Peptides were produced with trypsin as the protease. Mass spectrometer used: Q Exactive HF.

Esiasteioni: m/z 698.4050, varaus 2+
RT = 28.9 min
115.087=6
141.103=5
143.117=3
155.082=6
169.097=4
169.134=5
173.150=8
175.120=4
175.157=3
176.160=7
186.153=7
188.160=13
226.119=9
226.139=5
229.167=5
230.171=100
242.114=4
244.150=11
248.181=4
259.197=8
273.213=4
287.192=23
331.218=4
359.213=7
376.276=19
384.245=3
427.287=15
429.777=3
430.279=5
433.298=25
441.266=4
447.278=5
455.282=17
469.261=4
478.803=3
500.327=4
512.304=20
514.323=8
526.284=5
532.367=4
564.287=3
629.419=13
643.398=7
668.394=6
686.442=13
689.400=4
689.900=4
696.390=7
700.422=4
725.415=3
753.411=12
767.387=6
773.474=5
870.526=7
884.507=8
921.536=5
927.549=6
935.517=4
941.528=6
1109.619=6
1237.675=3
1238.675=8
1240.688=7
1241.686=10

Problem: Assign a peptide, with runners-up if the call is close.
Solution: [TMT6plex]-GPAGPAGEPGK[TMT6plex] - 99%

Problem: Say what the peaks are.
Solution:
230.171: cleaved tag
433.298: y2
287.192: b1
512.304: b4
376.276: y1
455.282: b3
427.287: a3
226.119: int. PAG
259.197: a1
884.507: y7
941.528: y8
1109.619: y10
689.900: precursor-18^2+ 13C
689.400: precursor-18^2+
384.245: b2

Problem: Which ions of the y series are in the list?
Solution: y1, y2, y7, y8 and y10.

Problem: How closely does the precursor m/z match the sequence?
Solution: The theoretical m/z is 698.4035, which gives an error of +2.2 ppm.